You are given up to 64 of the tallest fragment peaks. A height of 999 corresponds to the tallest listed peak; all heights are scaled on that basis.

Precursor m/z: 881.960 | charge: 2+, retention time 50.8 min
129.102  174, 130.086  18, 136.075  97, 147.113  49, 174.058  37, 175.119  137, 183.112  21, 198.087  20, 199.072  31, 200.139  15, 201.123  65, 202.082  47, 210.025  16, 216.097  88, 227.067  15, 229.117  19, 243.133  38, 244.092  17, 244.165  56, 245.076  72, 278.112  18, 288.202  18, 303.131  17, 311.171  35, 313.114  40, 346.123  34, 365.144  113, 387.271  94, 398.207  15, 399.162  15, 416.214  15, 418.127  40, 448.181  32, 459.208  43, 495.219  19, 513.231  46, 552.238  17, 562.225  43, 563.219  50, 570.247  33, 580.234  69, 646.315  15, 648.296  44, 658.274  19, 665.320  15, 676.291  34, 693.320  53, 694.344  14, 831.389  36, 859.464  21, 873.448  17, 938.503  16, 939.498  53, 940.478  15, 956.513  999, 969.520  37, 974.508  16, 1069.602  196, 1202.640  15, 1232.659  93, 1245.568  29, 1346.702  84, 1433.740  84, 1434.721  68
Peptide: ISQSNYIPTQQDVLR at M+1, highly likely, 90%
PTMs: none | Calculated monoisotopic mass: 1760.9057 Da | Intensity explained: 67% | Bond coverage: 10 of 14 | Neutral mass: 1761.905 Da (M+1 peak) | Order not fixed by the main ion series: I1-S2, T9-D12
Marked peaks: 136.08 (imm(Y)); 175.12 (y1); 183.11 (b2-H2O); 198.09 (SQ-H2O internal); 201.12 (b2); 202.08 (SN internal); 216.10 (SQ internal); 244.09 (QD internal); 278.11 (NY internal); 288.20 (y2); 303.13 (SQS internal); 311.17 (b3-H2O); 365.14 (SNY internal); 387.27 (y3); 398.21 (b4-H2O); 416.21 (b4); 513.23 (b5-NH3); 570.25 (PTQQD internal); 665.32 (a6); 676.29 (b6-NH3); 693.32 (b6); 859.46 (y7); 938.50 (y8-H2O); 939.50 (y8-NH3); 956.51 (y8); 1069.60 (y9); 1232.66 (y10); 1346.70 (y11); 1433.74 (y12)

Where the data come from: The sample is from Homo sapiens. Sample details: clinical group: rheumatoid arthritis; material: CD4+ T cells; method: LC-MS/MS Q Exactive. Digested with trypsin. Fragmentation: HCD.